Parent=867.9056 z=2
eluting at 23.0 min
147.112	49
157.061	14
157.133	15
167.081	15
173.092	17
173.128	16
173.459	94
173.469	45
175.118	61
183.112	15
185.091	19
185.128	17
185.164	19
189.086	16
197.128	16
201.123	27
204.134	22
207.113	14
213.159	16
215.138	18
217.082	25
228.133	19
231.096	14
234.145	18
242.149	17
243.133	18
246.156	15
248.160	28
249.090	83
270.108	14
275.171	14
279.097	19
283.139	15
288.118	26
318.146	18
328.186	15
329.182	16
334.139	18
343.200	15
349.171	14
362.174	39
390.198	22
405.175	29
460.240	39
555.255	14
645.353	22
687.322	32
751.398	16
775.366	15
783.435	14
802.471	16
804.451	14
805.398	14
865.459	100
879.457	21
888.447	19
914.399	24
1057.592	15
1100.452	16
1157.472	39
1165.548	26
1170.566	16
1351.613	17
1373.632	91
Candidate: M[Oxidation]TLPC[Carbamidomethyl]LDENGKPDTK (99%)
Mods: oxidation on M1 and carbamidomethylation on C5; Elemental formula: C71H119N19O27S2; Monoisotopic mass: 1733.7964 Da; Matched intensity: 27%
Matched peaks:
147.112	49 <y1+>
157.061	14 <n/a>
157.133	15 <n/a>
167.081	15 <n/a>
173.092	17 <n/a>
173.128	16 <n/a>
173.459	94 <n/a>
173.469	45 <n/a>
175.118	61 <n/a>
183.112	15 <n/a>
185.091	19 <b2-CH4SO+>
185.128	17 <n/a>
185.164	19 <n/a>
189.086	16 <n/a>
197.128	16 <n/a>
201.123	27 <n/a>
204.134	22 <n/a>
207.113	14 <n/a>
213.159	16 <n/a>
215.138	18 <n/a>
217.082	25 <n/a>
228.133	19 <n/a>
231.096	14 <n/a>
234.145	18 <n/a>
242.149	17 <n/a>
243.133	18 <n/a>
246.156	15 <n/a>
248.160	28 <y2+>
249.090	83 <b2+>
270.108	14 <n/a>
275.171	14 <n/a>
279.097	19 <n/a>
283.139	15 <n/a>
288.118	26 <n/a>
318.146	18 <n/a>
328.186	15 <n/a>
329.182	16 <n/a>
334.139	18 <n/a>
343.200	15 <n/a>
349.171	14 <n/a>
362.174	39 <b3+>
390.198	22 <n/a>
405.175	29 <n/a>
460.240	39 <y4+>
555.255	14 <b5-CH4SO+>
645.353	22 <y6+>
687.322	32 <y12++>
751.398	16 <n/a>
775.366	15 <n/a>
783.435	14 <n/a>
802.471	16 <n/a>
804.451	14 <n/a>
805.398	14 <n/a>
865.459	100 <n/a>
879.457	21 <n/a>
888.447	19 <y8+>
914.399	24 <n/a>
1057.592	15 <n/a>
1100.452	16 <n/a>
1157.472	39 <n/a>
1165.548	26 <n/a>
1170.566	16 <n/a>
1351.613	17 <n/a>
1373.632	91 <y12+>

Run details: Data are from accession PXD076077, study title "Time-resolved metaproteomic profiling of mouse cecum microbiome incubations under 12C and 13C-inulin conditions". Cecal microbial cells incubated anaerobically at 37 °C in 10-fold diluted Gifu medium with 4 g/l inulin or U-13C-inulin; proteins trypsin-digested; label-free DDA LC-MS/MS on Orbitrap Fusion. Proteolysis was carried out with trypsin. Instrument: Orbitrap Fusion, HCD.